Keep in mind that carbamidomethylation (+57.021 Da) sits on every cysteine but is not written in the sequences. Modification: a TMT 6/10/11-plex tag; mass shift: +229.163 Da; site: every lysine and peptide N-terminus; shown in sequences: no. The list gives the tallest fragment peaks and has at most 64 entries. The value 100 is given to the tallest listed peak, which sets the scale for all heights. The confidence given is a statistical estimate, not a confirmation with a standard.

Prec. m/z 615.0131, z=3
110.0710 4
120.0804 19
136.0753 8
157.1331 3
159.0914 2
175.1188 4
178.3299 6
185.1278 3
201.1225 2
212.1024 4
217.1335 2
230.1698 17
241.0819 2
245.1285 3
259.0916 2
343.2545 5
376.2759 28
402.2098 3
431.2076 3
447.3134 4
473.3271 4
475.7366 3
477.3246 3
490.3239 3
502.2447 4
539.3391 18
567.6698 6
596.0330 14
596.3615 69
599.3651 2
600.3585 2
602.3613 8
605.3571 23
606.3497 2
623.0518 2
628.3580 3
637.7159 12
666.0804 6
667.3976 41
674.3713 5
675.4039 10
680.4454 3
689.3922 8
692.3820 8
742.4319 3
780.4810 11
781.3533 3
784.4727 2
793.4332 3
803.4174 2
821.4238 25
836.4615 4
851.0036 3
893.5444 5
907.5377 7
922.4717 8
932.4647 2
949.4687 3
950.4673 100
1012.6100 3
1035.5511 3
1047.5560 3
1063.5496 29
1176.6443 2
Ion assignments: 376.2759 (y1 +K) | 539.3391 (y2 +Y) | 596.3615 (y3 +G) | 667.3976 (y4 +A) | 780.4810 (y5 +L) | 343.2545 (b1 +I) | 490.3239 (b2 +F) | 692.3820 (b4 +DS) | 821.4238 (b5 +E) | 950.4673 (b6 +E) | 1063.5496 (b7 +I) | 1176.6443 (b8 +L) | 674.3713 (b4-H2O) | 803.4174 (b5-H2O) | 932.4647 (b6-H2O) | 793.4332 (a5) | 922.4717 (a6) | 1035.5511 (a7) | 157.1331 (int. LA-CO) | 185.1278 (int. LA) | 241.0819 (int. EE-H2O) | 259.0916 (int. EE) | 120.0804 (imm(F)) | 136.0753 (imm(Y)) | 230.1698 (intact tag)
Matches:
  IFDSEEILAGYK, confident, 99%
Molecular formula: C80[13C]8H137N15[15N]2O25 | Calculated mass: 1842.0181 Da | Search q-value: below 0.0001 | Protein match: Asparagine--tRNA ligase, cytoplasmic (NARS1, O43776) | Position in protein: 479-490 | Measured neutral mass: 1842.017 Da | Stretches of unproven order: D3-S4

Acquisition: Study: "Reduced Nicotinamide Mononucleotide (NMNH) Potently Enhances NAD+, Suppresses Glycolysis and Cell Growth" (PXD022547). Taxon: Homo sapiens. Proteins extracted in 8 M urea, reduced, alkylated, trypsin digested 14 h, TMT sixplex labelled, pooled, desalted, HPLC fractionated; nano-LC-MS/MS on Orbitrap Fusion Lumos in data-dependent acquisition. Sample conditions: material: cultured cells. The protein sample was treated with trypsin for digestion. Which instrument and fragmentation? Orbitrap Fusion Lumos and HCD.